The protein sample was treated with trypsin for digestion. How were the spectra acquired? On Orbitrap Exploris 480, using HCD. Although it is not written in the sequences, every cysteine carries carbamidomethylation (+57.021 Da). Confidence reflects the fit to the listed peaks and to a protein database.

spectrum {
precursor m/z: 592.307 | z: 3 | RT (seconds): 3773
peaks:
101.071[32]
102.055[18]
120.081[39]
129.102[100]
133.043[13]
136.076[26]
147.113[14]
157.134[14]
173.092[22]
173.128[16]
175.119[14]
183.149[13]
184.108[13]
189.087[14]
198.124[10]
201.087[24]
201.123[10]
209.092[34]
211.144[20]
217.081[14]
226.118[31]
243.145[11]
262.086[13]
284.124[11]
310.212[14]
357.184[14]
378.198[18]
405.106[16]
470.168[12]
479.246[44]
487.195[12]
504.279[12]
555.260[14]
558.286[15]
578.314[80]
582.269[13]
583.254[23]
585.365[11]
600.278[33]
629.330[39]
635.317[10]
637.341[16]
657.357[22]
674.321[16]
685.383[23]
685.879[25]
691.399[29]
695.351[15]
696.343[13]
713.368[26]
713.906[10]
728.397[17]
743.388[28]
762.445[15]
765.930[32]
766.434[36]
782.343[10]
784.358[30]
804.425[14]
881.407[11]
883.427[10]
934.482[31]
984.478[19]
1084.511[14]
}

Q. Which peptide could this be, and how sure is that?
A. QPNM[+15.9949]ILQGDAIVTSSGK
Confidence: 0.99
Competing matches: none found

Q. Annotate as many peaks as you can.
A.
y1-H2O+ 129.10
y6+ 578.31
y5+ 479.25
b2-NH3+ 209.09
b5+ 600.28
a1+ 101.07
y10+ 934.48
b2+ 226.12
y7+ 691.40
b6+ 713.37
b5-NH3+ 583.25
y4+ 378.20
b6-H2O+ 695.35
b10+ 1084.51
y1+ 147.11
b5-H2O+ 582.27
b6-NH3+ 696.34
b4-NH3+ 470.17
b4+ 487.20
a2+ 198.12

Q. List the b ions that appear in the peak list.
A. b2, b4, b5, b6 and b10.

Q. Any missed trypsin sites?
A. There are none.